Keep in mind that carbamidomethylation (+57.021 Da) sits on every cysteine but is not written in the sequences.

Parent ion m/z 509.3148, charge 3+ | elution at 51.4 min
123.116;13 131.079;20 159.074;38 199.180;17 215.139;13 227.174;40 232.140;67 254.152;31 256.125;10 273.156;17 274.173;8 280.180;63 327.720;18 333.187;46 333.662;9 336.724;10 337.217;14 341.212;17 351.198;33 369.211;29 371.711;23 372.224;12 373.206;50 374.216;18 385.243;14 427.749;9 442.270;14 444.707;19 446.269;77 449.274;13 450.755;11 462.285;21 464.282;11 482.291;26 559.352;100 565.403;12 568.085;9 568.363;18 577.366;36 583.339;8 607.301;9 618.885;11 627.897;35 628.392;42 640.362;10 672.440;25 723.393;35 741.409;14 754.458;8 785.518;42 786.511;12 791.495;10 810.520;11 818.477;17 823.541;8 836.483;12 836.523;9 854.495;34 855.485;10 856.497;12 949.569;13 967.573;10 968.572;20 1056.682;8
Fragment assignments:
232.140	y(2) +GR
333.187	y(3) +T
446.269	y(4) +L
559.352	y(5) +I
280.180	y(5)^2
672.440	y(6) +I
336.724	y(6)^2
785.518	y(7) +L
1056.682	y(10) +GTI
577.366	y(11)^2 +P
627.897	y(12)^2 +T
159.074	b(2) +AS
373.206	b(4) +IT
741.409	b(8)
854.495	b(9) +L
967.573	b(10) +I
327.720	y(6)-H2O^2
568.363	y(11)-H2O^2
618.885	y(12)-H2O^2
254.152	b(3)-H2O
723.393	b(8)-H2O
836.483	b(9)-H2O
949.569	b(10)-H2O
131.079	a(2)
199.180	internal IL-CO
215.139	internal IT
227.174	internal IL
369.211	internal ITPG
385.243	internal GTIL
Possible peptides:
#1 ASITPGTILIILTGR	firm
Mods: none
Monoisotopic mass: 1524.9239 Da
Share of listed intensity explained: 65%
Backbone bonds with an ion: 10 of 14
Taxon: Homo sapiens
Precursor neutral mass: 1524.923 Da
Residues the ladder does not order: A1-S2, G6-I8, G14-R15

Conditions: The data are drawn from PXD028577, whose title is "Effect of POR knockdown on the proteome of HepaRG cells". Sample species: Homo sapiens. Sample conditions: strain: HepaRG; material: differentiated HepaRG cells. The digesting enzyme was trypsin. The data come from 6550 iFunnel Q-TOF LC/MS.